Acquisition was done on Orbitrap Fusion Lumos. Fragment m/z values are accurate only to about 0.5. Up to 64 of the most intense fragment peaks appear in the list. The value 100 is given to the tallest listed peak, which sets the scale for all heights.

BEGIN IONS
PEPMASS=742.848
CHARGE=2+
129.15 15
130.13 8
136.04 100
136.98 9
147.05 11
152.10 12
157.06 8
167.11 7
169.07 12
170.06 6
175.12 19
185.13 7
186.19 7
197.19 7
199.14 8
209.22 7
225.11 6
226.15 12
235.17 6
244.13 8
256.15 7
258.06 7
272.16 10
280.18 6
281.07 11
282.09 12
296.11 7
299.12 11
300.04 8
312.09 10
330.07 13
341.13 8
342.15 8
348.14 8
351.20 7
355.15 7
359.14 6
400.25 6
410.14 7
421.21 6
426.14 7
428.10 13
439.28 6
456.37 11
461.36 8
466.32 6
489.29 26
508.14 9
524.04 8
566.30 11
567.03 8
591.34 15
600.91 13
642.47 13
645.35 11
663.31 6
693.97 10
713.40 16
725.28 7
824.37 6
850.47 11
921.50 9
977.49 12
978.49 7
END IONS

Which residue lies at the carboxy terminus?
The residue is arginine (R).

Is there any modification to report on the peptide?
Yes. What should be reported: phosphorylation on S3.

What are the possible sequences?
{"GES[Phospho]PLAHAGEPALR": "almost certain"}

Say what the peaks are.
175.12 -> y1 | 359.14 -> y3 | 456.37 -> y4 | 642.47 -> y6 | 713.40 -> y7 | 850.47 -> y8 | 921.50 -> y9 | 461.36 -> y9²⁺ | 566.30 -> y11²⁺ | 157.06 -> y1-H2O | 342.15 -> y3-NH3 | 439.28 -> y4-NH3 | 600.91 -> y12-H3PO4²⁺ | 169.07 -> b2-H2O | 256.15 -> b3-H3PO4 | 466.32 -> b5-H3PO4 | 693.97 -> prec-H3PO4²⁺

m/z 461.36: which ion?
You are looking at y9²⁺ at m/z 461.36, which corresponds to the last 9 residues (AHAGEPALR), charge 2+.

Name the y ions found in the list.
y1, y3, y4, y6, y7, y8, y9 and y11.